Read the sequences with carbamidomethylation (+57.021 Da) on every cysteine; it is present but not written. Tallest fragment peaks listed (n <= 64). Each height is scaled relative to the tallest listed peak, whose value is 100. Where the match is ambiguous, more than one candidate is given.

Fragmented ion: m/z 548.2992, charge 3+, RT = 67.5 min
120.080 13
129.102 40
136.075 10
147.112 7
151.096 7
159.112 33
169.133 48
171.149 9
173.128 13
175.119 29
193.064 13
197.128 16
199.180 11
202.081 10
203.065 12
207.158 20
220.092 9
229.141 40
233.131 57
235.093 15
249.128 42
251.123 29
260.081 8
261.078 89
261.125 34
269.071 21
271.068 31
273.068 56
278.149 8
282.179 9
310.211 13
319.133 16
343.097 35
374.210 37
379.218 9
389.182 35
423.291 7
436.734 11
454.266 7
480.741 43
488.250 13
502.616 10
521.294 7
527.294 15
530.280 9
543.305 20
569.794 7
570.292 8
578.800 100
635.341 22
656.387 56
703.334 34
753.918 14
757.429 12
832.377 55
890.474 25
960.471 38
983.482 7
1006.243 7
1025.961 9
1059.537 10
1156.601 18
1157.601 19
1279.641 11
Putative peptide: M[Oxidation]LIIPVKEGENIDR
Estimated probability: 99%
Modifications: oxidation on M1
Chemical formula: C71H123N19O23S
Monoisotopic mass: 1641.8760 Da
Precursor mass error: -0.1 ppm
Matched intensity: 38%
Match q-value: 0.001
Measured neutral mass: 1641.876 Da
Stretches of unproven order: M1-L2, G9-D13
Peak labels: y1 (175.119), b2-CH4SO (197.128), a2 (233.131), b2 (261.125), b3-CH4SO (310.211), b3 (374.210), int(PVKE) (454.266), y8++ (480.741), y9++ (530.280), y10-H2O++ (569.794), y10-NH3++ (570.292), y10++ (578.800), y11++ (635.341), y6 (703.334), y7 (832.377), y8 (960.471), y9 (1059.537), y10 (1156.601), y10 iso1 (1157.601)

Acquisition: Sample conditions: organism: bacterioplankton community (unclassified bacteria); material: seawater, 0.2-3 µm filter fraction (free-living bacteria); setting: coastal North Sea, 1 m depth, spring phytoplankton bloom; time: sampling day 7; time of day: 9 pm (late); fraction: gel slice 20. Protein cleavage by trypsin. The instrument was Q Exactive, and the fragmentation method was HCD.